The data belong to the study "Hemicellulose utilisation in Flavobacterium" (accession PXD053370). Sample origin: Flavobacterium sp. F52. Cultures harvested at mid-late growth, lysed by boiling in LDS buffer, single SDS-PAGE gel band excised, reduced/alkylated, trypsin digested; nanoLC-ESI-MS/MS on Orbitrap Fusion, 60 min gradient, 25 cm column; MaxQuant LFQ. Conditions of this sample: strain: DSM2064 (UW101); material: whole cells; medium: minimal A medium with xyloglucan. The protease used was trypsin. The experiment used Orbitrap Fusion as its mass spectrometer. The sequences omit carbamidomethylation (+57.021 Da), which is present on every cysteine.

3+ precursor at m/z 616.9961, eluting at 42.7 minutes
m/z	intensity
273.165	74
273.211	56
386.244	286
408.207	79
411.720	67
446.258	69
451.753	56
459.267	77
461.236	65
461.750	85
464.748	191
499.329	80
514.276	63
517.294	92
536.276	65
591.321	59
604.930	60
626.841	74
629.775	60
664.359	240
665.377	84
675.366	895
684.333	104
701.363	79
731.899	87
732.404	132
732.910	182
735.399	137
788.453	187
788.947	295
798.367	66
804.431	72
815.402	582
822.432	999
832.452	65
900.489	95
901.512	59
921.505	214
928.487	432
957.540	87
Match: WKGESLNIVSAFEALGK - 0.90
Chemical formula: C85H133N21O25; Monoisotopic mass: 1847.9781 Da; Mass error: -6.3 ppm; Explained intensity: 53%; Bond coverage: 7 of 16; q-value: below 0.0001; From protein: Dihydroxy-acid dehydratase (ilvD, A0AAC9D341); Residues: 154-170; Measured neutral mass: 1847.966 Da
Ion assignments:
y5 517.294
y6 664.359
y7 735.399
y8 822.432
y8++ 411.720
y9 921.505
b6 701.363
b7 815.402
b7++ 408.207
b8 928.487
b8++ 464.748
b9++ 514.276
y8-H2O 804.431
b6-NH3 684.333
b7-NH3 798.367
a8 900.489
int(FEAL) 461.236